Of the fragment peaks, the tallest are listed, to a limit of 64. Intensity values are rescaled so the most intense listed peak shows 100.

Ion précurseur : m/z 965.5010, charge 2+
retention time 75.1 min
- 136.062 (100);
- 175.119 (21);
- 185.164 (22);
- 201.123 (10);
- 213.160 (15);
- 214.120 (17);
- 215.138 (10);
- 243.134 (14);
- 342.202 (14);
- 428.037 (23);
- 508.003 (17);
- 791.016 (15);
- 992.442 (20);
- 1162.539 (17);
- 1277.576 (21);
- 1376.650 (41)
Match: LVLEVVDAVSQEWSAER
Confidence: probable
Modifications: none; Calculated mass: 1928.9844 Da; Precursor error: +1.6 ppm; Explained intensity: 52%; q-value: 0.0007; Observed mass: 1928.987 Da; Residues the ladder does not order: L1-V2, L3-V5, A8-V9, S10-E16
Interpreted peaks:
- 136.062 (100) "unassigned";
- 175.119 (21) "y1";
- 185.164 (22) "a2";
- 201.123 (10) "unassigned";
- 213.160 (15) "b2";
- 214.120 (17) "unassigned";
- 215.138 (10) "internal-LE-CO";
- 243.134 (14) "internal-LE";
- 342.202 (14) "internal-VLE";
- 428.037 (23) "unassigned";
- 508.003 (17) "unassigned";
- 791.016 (15) "unassigned";
- 992.442 (20) "y8";
- 1162.539 (17) "y10";
- 1277.576 (21) "y11";
- 1376.650 (41) "y12"

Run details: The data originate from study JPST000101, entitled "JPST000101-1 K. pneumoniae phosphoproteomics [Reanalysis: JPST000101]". Sample source (organism): Klebsiella pneumoniae. The sample: extract: phosphopeptide enrichment. enzyme=trypsin. For these measurements the instrument was TripleTOF 5600.